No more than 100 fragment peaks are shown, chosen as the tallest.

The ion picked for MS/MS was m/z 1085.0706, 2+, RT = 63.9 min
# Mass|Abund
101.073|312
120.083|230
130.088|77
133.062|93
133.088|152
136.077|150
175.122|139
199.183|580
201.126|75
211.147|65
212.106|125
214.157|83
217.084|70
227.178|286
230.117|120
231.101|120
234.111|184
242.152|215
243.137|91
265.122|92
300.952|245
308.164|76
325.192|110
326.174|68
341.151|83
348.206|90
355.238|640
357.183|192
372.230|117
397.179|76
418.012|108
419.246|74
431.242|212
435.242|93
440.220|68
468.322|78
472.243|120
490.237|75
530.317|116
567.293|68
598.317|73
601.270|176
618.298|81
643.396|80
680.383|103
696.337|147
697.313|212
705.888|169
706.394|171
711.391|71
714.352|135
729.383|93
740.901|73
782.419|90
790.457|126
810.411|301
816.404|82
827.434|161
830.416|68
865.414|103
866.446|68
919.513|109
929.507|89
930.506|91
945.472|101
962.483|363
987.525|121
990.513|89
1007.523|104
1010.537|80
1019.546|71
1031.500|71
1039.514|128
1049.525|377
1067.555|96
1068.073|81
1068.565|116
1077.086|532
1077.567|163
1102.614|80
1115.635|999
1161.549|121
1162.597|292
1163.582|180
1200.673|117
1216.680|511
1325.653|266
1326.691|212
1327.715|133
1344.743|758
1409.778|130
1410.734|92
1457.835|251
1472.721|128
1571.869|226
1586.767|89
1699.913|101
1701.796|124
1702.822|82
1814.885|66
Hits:
1) LIQLDNFYLSPHIAFYTN: 0.99
Modifications: none
Formula: C104H149N23O28
Theoretical neutral mass: 2168.0942 Da
Error: +14.9 ppm
Share of listed intensity explained: 35%
Precursor neutral mass: 2168.127 Da
Order taken from the database: H12-F15
Explained peaks:
* 101.073 = Imm-Q
* 120.083 = Imm-F
* 133.062 = y1
* 136.077 = Imm-Y
* 199.183 = a2
* 217.084 = y2-NH3
* 227.178 = b2
* 234.111 = y2
* 348.206 = int. PHI
* 355.238 = b3
* 357.183 = int. QLD
* 397.179 = y3
* 419.246 = int. PHIA
* 468.322 = b4
* 490.237 = int. LDNF
* 827.434 = b7-NH3
* 865.414 = y7
* 945.472 = y8-NH3
* 962.483 = y8
* 990.513 = b8-NH3
* 1007.523 = b8
* 1010.537 = b17-NH3²⁺
* 1031.500 = y9-H2O
* 1049.525 = y9
* 1102.614 = b9-H2O
* 1162.597 = y10
* 1325.653 = y11
* 1472.721 = y12
* 1586.767 = y13
* 1701.796 = y14
* 1814.885 = y15

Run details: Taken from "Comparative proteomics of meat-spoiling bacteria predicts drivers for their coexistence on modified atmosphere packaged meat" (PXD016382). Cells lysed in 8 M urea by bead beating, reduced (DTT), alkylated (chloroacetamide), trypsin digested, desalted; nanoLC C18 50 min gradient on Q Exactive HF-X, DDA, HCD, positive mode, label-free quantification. Experimental condition: material: bacterial cells; medium: meat simulation medium; time: exponential growth phase. The enzyme used for digestion was trypsin. MS/MS on Q Exactive HF-X, fragmentation by HCD.